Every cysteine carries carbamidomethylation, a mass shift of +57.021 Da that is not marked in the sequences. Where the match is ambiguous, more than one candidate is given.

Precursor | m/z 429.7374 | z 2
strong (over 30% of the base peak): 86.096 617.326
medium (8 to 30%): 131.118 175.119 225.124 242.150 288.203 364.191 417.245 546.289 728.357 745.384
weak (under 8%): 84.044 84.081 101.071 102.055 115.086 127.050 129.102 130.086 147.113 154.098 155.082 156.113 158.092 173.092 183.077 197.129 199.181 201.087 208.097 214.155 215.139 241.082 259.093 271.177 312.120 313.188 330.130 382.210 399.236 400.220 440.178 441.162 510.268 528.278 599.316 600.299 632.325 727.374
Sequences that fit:
- LQAEELR (99%)
Modifications: none
Elemental formula: C36H63N11O13
Theoretical neutral mass: 857.4607 Da
Backbone bonds with an ion: 6 of 6
Organism: Pisum sativum
Neutral mass: 857.460 Da
Interpreted peaks:
* 175.119 = y1
* 288.203 = y2
* 417.245 = y3
* 546.289 = y4
* 617.326 = y5
* 745.384 = y6
* 242.150 = b2
* 313.188 = b3
* 158.092 = y1-17
* 271.177 = y2-17
* 399.236 = y3-18
* 400.220 = y3-17
* 528.278 = y4-18
* 599.316 = y5-18
* 600.299 = y5-17
* 727.374 = y6-18
* 728.357 = y6-17
* 364.191 = y6-18^2
* 225.124 = b2-17
* 214.155 = a2
* 173.092 = AE-28 internal
* 183.077 = AE-18 internal
* 201.087 = AE internal
* 241.082 = EE-18 internal
* 259.093 = EE internal
* 312.120 = AEE-18 internal
* 330.130 = AEE internal
* 84.044 = imm(E-18)
* 86.096 = imm(L/I)
* 101.071 = imm(Q)
* 102.055 = imm(E)

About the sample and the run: The sample comes from Lathyrus oleraceus. The proteins were cleaved with trypsin. MS instrument: Orbitrap Eclipse.